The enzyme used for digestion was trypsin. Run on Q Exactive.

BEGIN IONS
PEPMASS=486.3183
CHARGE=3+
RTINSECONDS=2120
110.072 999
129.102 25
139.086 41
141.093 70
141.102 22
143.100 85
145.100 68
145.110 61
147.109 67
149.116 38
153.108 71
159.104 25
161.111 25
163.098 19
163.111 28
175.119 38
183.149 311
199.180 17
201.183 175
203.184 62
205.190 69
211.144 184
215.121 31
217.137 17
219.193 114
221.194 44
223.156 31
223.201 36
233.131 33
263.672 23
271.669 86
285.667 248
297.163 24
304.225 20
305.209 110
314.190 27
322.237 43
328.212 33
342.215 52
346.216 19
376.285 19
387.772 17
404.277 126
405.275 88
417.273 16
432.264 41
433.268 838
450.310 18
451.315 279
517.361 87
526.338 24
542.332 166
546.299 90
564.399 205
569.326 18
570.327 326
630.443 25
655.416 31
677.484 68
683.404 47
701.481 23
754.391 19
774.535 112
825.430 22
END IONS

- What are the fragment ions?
  y1 +K(itraq8) 451.315; y2 +I 564.399; y3 +L 677.484; y4 +P 774.535; y4(2+) 387.772; b1 +(itraq8)-Q 433.268; b2 +H 570.327; b2(2+) 285.667; b3 +L 683.404; a1 405.275; a2 542.332; a3 655.416; internal LP-CO 183.149; internal LP 211.144; Imm-H 110.072; intact tag 305.209

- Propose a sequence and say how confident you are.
  (itraq8)-QHLPLIK(itraq8) (confidence 99%)

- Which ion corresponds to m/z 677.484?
  You are looking at y3 at m/z 677.484, which corresponds to the last 3 residues (LIK), charge 1+.

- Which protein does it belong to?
  Fibrinogen alpha chain (FGA, P02671), residues 219 to 225.

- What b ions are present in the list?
  b1, b2 and b3.

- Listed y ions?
  y1, y2, y3 and y4.